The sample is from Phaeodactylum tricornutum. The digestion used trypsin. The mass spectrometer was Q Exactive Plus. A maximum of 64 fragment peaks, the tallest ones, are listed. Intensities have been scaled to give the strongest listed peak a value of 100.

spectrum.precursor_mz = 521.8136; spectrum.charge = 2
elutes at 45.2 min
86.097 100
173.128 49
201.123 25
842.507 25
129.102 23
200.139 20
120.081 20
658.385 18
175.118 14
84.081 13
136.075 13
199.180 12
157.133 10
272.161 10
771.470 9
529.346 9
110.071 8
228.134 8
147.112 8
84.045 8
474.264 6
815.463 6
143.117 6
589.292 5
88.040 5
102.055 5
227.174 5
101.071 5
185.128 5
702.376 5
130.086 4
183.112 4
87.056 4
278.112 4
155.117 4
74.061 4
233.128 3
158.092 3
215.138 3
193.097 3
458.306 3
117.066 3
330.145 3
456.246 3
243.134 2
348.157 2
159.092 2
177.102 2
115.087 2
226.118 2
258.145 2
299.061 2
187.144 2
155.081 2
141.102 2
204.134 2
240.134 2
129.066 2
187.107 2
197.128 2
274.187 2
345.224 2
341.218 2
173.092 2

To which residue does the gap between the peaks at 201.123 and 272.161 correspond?
A difference of 71.038 is observed; it matches alanine (A), residue mass 71.037.

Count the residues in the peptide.
10 residues in total.

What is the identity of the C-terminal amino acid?
Arginine [R].

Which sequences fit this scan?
{"SIAIEAAIVR": "very likely"}

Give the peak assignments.
84.045 [imm E-H2O] | 86.097 [imm L/I] | 102.055 [imm E] | 157.133 [int(IA-CO)] | 158.092 [y1-NH3] | 173.128 [a2] | 175.118 [y1] | 183.112 [b2-H2O] | 185.128 [int(IA)] | 201.123 [b2] | 215.138 [int(IE-CO)] | 243.134 [int(IE)] | 272.161 [b3] | 274.187 [y2] | 458.306 [y4] | 529.346 [y5] | 658.385 [y6] | 771.470 [y7] | 842.507 [y8]

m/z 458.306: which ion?
Peak at m/z 458.306, assigned y4: the last 4 residues (AIVR), charge 1+.